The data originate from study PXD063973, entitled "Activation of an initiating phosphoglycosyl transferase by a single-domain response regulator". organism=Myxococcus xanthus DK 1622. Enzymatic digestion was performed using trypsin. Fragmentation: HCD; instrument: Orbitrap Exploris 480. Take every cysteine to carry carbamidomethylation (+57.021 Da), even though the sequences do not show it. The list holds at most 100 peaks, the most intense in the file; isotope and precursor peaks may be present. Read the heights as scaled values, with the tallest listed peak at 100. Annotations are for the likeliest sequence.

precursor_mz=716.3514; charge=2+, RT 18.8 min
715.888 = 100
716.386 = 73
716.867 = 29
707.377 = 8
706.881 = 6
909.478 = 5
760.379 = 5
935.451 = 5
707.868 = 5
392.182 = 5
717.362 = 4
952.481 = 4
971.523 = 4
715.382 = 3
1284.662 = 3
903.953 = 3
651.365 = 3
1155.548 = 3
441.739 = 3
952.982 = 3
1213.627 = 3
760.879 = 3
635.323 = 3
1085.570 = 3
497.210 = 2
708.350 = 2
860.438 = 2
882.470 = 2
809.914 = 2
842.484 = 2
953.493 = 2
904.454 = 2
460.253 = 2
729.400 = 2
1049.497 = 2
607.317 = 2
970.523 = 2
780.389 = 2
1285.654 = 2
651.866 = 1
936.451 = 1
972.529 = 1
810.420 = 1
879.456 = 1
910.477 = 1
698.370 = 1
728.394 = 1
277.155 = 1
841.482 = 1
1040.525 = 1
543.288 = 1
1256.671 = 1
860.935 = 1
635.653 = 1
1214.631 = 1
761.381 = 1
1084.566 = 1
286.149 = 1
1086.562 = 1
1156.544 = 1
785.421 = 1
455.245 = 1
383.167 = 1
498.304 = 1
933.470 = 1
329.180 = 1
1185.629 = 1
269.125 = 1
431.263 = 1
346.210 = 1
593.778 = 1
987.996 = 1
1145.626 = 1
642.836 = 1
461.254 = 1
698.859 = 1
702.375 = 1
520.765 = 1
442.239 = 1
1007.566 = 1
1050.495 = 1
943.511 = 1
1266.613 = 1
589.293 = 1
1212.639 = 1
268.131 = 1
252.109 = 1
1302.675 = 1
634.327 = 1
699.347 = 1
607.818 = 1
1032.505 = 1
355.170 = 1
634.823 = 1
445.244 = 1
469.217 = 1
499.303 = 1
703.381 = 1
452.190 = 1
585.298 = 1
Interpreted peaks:
y8 909.478
b3 392.182
y10 1155.548
y8 isotope 910.477
b2 277.155
y9 1040.525
y10 isotope 1156.544
y8^2 455.245
y9^2 520.765
y5 585.298
Proposed peptides: {"YLDMPVQHVSDK": "strong, 90%"}
Chemical formula: C63H98N16O20S
Monoisotopic mass: 1430.6864 Da
Precursor error: +1.3 ppm
Bonds covered: 4 of 11
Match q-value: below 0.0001
Source protein: Ribosomal protein uS12 methylthiotransferase RimO (rimO, Q1DC90)
Probably mixed in: ERLVTELENQAK, 2+, precursor 715.39. Ions: y3 346.210, y4 460.253, b4 498.304, y5 589.293, y6 702.375, b6 728.394, b7 841.482, b8 970.523, b9 1084.566